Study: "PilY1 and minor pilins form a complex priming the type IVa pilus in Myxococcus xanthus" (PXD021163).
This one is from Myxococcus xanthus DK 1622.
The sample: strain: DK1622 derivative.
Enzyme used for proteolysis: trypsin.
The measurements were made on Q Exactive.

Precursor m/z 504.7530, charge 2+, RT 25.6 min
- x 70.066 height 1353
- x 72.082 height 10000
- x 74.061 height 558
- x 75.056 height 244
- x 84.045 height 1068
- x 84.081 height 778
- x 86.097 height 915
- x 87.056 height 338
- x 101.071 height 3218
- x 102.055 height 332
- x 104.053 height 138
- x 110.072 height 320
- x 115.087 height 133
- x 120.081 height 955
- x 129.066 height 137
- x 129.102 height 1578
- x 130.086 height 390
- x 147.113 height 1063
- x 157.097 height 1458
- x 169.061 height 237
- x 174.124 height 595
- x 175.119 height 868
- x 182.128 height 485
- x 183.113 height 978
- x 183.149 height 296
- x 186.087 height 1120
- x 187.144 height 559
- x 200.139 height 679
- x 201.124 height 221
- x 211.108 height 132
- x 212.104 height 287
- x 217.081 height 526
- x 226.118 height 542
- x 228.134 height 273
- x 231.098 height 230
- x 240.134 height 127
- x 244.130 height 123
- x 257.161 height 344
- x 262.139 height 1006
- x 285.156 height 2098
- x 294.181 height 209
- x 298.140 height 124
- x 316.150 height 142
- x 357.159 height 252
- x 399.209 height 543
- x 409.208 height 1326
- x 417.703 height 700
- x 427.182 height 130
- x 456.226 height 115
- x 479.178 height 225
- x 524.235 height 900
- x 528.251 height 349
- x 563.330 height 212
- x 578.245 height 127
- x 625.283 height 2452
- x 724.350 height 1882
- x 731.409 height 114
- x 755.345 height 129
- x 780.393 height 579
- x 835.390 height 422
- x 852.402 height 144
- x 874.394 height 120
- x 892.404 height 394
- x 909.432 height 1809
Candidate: VGQVTDFDK - very high
PTMs: none
Monoisotopic mass: 1007.4924 Da
Mass error: -0.9 ppm
Share of listed intensity explained: 78%
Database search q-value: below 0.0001
Source protein: DNA-directed RNA polymerase subunit alpha (rpoA, Q1D748)
Position in protein: 195-203
Observed mass: 1007.491 Da
Order taken from the database: none
Fragment assignments:
* 72.082 = immonium V
* 101.071 = immonium Q
* 625.283 = y5
* 285.156 = b3
* 724.350 = y6
* 909.432 = y8
* 129.102 = a2
* 157.097 = b2
* 409.208 = y3
* 186.087 = int(GQ)
* 84.045 = immonium Q-NH3
* 147.113 = y1
* 262.139 = y2
* 183.113 = int(VT-H2O)
* 120.081 = immonium F
* 524.235 = y4
* 84.081 = immonium K-NH3
* 417.703 = y7-H2O 2+
* 200.139 = int(QV-CO)
* 74.061 = immonium T
* 217.081 = int(TD)
* 835.390 = y7-NH3
* 892.404 = y8-NH3
* 130.086 = y1-NH3
* 257.161 = a3
* 228.134 = int(QV)
* 479.178 = int(TDFD)
* 201.124 = int(VT)
* 852.402 = y7
* 316.150 = int(VTD)
* 298.140 = int(VTD-H2O)
* 244.130 = y2-H2O